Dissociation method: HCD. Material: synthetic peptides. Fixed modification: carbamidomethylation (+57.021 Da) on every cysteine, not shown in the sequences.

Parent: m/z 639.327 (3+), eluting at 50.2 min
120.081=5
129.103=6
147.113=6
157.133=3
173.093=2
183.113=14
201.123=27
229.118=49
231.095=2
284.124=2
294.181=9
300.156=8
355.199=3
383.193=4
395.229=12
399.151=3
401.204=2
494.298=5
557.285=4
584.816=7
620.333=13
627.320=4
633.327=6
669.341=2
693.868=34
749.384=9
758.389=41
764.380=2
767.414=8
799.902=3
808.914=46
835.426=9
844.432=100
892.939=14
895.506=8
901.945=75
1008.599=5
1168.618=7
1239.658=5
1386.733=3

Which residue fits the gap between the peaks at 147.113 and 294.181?
Taking the difference yields 147.068, in agreement with phenylalanine (F), residue mass 147.068.

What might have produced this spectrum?
#1 LDATEFACLKCIVTFK	99%

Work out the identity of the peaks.
120.08: immonium F, 129.10: y1-18, 147.11: y1, 173.09: int(AT), 201.12: a2, 229.12: b2, 294.18: y2, 300.16: b3, 383.19: b4-18, 395.23: y3, 401.20: b4, 494.30: y4, 584.82: y9^2+, 620.33: y10^2+, 633.33: parent-18^3+, 693.87: y11^2+, 749.38: y12-18^2+, 758.39: y12^2+, 767.41: y6, 799.90: y13-18^2+, 808.91: y13^2+, 835.43: y14-18^2+, 844.43: y14^2+, 892.94: y15-18^2+, 895.51: y7, 901.95: y15^2+, 1008.60: y8, 1168.62: y9, 1239.66: y10, 1386.73: y11

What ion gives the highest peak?
m/z 844.432 is identified as y14^2+, representing the last 14 residues (ATEFACLKCIVTFK), charge 2+.

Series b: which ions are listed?
b2, b3 and b4.

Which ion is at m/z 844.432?
The annotation at m/z 844.432 is y14^2+, which stands for the last 14 residues (ATEFACLKCIVTFK), charge 2+.

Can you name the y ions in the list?
y1, y2, y3, y4, y6, y7, y8, y9, y10, y11, y12, y13, y14 and y15.